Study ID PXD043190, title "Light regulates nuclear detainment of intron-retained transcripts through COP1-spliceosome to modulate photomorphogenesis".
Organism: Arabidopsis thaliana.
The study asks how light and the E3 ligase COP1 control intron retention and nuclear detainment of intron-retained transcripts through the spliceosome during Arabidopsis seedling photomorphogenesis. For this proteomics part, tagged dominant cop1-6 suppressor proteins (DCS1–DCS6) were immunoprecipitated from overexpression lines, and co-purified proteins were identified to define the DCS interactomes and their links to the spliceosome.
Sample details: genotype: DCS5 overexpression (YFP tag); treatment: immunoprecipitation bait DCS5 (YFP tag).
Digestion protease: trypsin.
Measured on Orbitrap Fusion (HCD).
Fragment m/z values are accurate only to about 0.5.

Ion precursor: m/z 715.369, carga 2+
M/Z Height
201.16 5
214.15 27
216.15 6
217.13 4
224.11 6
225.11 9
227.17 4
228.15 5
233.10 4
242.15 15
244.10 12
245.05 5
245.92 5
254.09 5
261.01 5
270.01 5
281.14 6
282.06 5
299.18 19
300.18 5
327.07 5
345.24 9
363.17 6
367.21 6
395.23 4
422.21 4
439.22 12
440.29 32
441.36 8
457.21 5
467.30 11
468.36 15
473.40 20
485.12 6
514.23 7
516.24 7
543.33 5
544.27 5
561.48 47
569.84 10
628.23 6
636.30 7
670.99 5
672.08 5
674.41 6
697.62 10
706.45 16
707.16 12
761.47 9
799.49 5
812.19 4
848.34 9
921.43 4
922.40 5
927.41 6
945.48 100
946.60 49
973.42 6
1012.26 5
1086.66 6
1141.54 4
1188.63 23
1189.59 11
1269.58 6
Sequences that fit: {"QIGWPSSLPTSEK": "confident, 99%"}
Modifications: none | Theoretical neutral mass: 1428.7249 Da | Backbone bonds with an ion: 8 of 12 | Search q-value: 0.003 | Observed mass: 1428.723 Da | Stretches of unproven order: Q1-I2, P9-T10, S11-K13
Fragment assignments: 214.15 = a2 | 224.11 = b2-H2O | 225.11 = b2-NH3 | 242.15 = b2 | 281.14 = b3-H2O | 299.18 = b3 | 345.24 = y3-H2O | 363.17 = y3 | 457.21 = a4 | 467.30 = b4-H2O | 468.36 = b4-NH3 | 473.40 = y9 2+ | 485.12 = b4 | 543.33 = y5-H2O | 561.48 = y5 | 674.41 = y6 | 706.45 = precursor-H2O 2+ | 707.16 = precursor-NH3 2+ | 761.47 = y7 | 848.34 = y8 | 927.41 = y9-H2O | 945.48 = y9 | 946.60 = y9 isotope | 1188.63 = y11 | 1189.59 = y11 isotope